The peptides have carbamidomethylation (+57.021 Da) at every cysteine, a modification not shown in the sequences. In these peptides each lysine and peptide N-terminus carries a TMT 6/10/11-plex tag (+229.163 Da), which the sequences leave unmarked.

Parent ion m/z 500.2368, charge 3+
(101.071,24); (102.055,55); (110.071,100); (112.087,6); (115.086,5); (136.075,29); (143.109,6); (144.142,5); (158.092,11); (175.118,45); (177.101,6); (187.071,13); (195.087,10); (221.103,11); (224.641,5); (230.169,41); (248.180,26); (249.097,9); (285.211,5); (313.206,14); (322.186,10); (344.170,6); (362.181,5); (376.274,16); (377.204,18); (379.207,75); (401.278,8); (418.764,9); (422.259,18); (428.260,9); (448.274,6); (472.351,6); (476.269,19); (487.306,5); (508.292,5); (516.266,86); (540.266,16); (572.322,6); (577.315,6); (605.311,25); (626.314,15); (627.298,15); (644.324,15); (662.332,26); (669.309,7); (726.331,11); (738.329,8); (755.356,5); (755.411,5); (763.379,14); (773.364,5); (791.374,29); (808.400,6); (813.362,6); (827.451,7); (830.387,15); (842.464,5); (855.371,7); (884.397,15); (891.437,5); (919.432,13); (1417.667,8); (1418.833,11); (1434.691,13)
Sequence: M[+15.9949]YEGEQHGFR, probability 99%
Formula: C62[13C]4H96N17[15N]O20S
Mass error: +0.8 ppm
Intensity explained: 71%
Bonds covered: 9 of 9
From protein: Peptidase S9 prolyl oligopeptidase catalytic domain-containing protein (NEMVEDRAFT_v1g163628, A7RWV1)
Fragment ions:
mz,ion
101.071,Q immonium
102.055,E immonium
110.071,H immonium
112.087,R-17 immonium
136.075,Y immonium
158.092,y1-17
175.118,y1
187.071,int(EG)
195.087,int(HG)
230.169,intact tag
322.186,y2
362.181,y3-17
377.204,b1
379.207,y3
476.269,b2-64
516.266,y4
540.266,b2
605.311,b3-64
627.298,y5-17
644.324,y5
662.332,b4-64
669.309,b3
726.331,b4
755.356,y6-18
773.364,y6
791.374,b5-64
813.362,y7-17
830.387,y7
855.371,b5
919.432,b6-64

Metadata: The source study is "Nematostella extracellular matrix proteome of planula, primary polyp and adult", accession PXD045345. The sample derives from Nematostella vectensis. Sample details: material: decellularized mesoglea (extracellular matrix). Proteins were digested with trypsin. Run on Q Exactive.